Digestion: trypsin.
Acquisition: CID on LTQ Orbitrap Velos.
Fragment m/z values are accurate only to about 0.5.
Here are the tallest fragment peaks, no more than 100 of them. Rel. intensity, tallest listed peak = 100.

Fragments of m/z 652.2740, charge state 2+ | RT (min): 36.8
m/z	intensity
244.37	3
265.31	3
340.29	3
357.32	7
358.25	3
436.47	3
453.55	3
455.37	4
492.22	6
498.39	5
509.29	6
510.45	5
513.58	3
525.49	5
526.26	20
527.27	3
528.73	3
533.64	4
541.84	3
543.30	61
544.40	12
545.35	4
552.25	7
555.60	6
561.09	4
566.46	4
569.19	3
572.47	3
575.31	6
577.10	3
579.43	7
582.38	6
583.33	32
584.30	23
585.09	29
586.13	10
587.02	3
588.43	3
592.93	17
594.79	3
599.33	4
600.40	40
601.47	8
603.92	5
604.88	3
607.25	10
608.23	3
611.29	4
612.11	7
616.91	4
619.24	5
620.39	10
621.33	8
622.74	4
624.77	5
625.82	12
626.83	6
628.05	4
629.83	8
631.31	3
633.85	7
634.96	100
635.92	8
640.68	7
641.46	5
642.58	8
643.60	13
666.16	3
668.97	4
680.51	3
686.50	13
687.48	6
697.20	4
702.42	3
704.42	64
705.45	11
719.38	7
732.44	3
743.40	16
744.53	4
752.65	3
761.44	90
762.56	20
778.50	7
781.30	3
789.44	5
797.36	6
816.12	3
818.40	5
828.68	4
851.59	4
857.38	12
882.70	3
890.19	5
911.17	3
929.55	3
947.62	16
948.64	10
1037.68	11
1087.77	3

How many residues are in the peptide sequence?
It has 13 residues.

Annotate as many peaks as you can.
607.25 y6
704.42 y7 +P
761.44 y8 +G
947.62 y9 +W
357.32 b4
543.30 b5 +W
600.40 b6 +G
851.59 b9 +PPG
1037.68 b11 +GE
743.40 y8-H2O
929.55 y9-H2O
340.29 b4-NH3
526.26 b5-NH3
582.38 b6-H2O
583.33 b6-NH3
643.60 prec-H2O++
358.25 b4 isotope
527.27 b5-NH3 isotope
544.40 b5 isotope
601.47 b6 isotope
608.23 y6 isotope
705.45 y7 isotope
744.53 y8-H2O isotope
762.56 y8 isotope
948.64 y9 isotope

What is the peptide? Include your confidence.
GQGNWGPPGGEM[+15.9949]T
Probability correct: 99%

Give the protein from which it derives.
Far upstream element-binding protein 2 (KHSRP, Q92945), residues 416 to 428.

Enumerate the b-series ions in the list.
b4, b5, b6, b9 and b11.

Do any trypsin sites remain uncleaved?
None present.